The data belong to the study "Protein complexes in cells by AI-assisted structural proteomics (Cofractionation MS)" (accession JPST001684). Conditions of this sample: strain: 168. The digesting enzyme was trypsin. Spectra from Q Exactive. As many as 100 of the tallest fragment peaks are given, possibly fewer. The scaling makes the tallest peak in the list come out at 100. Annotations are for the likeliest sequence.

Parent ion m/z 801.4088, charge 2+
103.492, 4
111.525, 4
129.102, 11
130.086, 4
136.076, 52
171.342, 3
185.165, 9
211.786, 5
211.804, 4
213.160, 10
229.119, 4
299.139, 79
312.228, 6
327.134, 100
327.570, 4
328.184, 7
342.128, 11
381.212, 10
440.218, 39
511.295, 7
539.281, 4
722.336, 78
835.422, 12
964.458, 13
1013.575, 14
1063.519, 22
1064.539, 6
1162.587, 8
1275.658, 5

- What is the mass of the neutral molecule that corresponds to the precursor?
  Evaluating 2 × (m/z − 1.00728) gives 1600.803 Da.

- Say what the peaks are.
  [(129.102, "y1-H2O+"), (130.086, "y1-NH3+"), (136.076, "imm Y"), (185.165, "internal LV-CO"), (213.160, "internal LV"), (229.119, "internal VE"), (299.139, "a2+"), (312.228, "internal LVV"), (327.134, "b2+"), (328.184, "internal VVE"), (342.128, "internal PED"), (381.212, "y3+"), (440.218, "b3+"), (539.281, "b4+"), (722.336, "y6+"), (835.422, "y7+"), (964.458, "y8+"), (1063.519, "y9+"), (1162.587, "y10+"), (1275.658, "y11+")]

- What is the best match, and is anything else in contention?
  YYLVVEIPEDFSK, probability 99%

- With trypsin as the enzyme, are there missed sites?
  No, none.

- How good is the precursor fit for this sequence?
  Expected m/z 801.4085; deviation +0.4 ppm.